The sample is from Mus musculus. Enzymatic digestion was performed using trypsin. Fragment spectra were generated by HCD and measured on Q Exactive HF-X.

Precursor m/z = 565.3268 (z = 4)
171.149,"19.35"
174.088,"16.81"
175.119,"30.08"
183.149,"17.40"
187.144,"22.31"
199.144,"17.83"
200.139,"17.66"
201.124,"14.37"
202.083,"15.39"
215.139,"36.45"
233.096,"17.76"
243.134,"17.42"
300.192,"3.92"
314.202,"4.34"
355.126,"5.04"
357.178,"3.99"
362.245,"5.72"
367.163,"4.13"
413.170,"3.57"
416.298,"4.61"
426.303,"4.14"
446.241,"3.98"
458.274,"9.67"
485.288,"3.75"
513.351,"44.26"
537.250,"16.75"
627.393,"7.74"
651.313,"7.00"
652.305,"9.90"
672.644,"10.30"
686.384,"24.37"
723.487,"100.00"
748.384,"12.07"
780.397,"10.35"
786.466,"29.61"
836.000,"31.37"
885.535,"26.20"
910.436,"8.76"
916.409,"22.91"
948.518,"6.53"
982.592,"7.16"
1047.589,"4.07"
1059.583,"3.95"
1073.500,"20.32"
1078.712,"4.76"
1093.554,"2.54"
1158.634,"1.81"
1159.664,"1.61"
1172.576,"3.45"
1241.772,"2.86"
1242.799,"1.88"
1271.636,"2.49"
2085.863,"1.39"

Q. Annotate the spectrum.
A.
* 175.119 = y(1) +R
* 416.298 = y(3) +LK
* 513.351 = y(4) +P
* 723.487 = y(6) +PI
* 362.245 = y(6)++
* 1078.712 = y(9) +NLK
* 1241.772 = y(10) +Y
* 786.466 = y(13)++ +SDK
* 836.000 = y(14)++ +V
* 885.535 = y(15)++ +V
* 202.083 = b(2) +NS
* 200.139 = y(3)-NH3++
* 174.088 = a(2)
* 171.149 = VV-CO internal
* 199.144 = VV internal
* 201.124 = TV internal
* 300.192 = TVV internal

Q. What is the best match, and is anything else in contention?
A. NSSTVVVSDKYNLKPIPLKR
Chance of being right: 99%

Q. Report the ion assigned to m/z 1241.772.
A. The signal at m/z 1241.772 is annotated y(10): the last 10 residues (YNLKPIPLKR), charge 1+.

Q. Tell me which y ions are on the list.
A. y1, y3, y4, y6, y9, y10, y13, y14 and y15.

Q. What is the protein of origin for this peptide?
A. Serine/threonine-protein phosphatase 1 regulatory subunit 10 (Ppp1r10, Q80W00), residues 226 to 245.

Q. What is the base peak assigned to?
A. m/z 723.487 is labelled y(6), which refers to the last 6 residues (PIPLKR), charge 1+.